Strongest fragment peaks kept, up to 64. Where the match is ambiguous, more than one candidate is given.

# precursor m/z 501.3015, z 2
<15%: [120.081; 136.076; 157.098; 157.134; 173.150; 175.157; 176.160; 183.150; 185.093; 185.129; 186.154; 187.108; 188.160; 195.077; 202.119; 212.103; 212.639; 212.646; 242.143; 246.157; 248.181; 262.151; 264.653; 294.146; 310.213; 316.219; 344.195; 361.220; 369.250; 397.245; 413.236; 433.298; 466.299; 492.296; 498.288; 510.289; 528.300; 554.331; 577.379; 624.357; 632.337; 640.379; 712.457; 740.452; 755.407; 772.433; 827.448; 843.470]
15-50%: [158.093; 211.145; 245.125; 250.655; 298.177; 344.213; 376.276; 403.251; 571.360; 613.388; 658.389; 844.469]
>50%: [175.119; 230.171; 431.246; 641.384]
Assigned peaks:
157.098 int(SP-CO)
158.093 y1-NH3
175.119 y1
183.150 int(PL-CO)
185.093 int(SP)
187.108 int(VS)
211.145 int(PL)
230.171 tag ion
245.125 y2-NH3
262.151 y2
298.177 int(SPL)
310.213 int(PLV)
316.219 a1
344.195 y3-NH3
344.213 b1
361.220 y3
397.245 int(SPLV)
403.251 a2
413.236 b2-H2O
431.246 b2
492.296 precursor-H2O 2+
510.289 b3-H2O
528.300 b3
554.331 y5-NH3
571.360 y5
613.388 a4
624.357 b4-NH3
640.379 y6-H2O
641.384 b4
658.389 y6
712.457 a5
740.452 b5
Possible sequences:
1) (+229.16)-NSPLVSR - 0.99
Mods: a TMT 6/10/11-plex tag on the N-terminus
Molecular formula: C40[13C]4H77N12[15N]O13
Calculated monoisotopic mass: 1000.5868 Da
Error: +1.6 ppm
Share of listed intensity explained: 71%
From protein: Malate dehydrogenase, mitochondrial (Mdh2, P08249)
Species: Mus musculus
Neutral mass: 1000.588 Da
Order not shown by the fragments: none

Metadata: Organism(s): Mus musculus. Recorded for this sample: material: liver. The peptides come from proteins digested with trypsin. Instrument used: Q Exactive HF.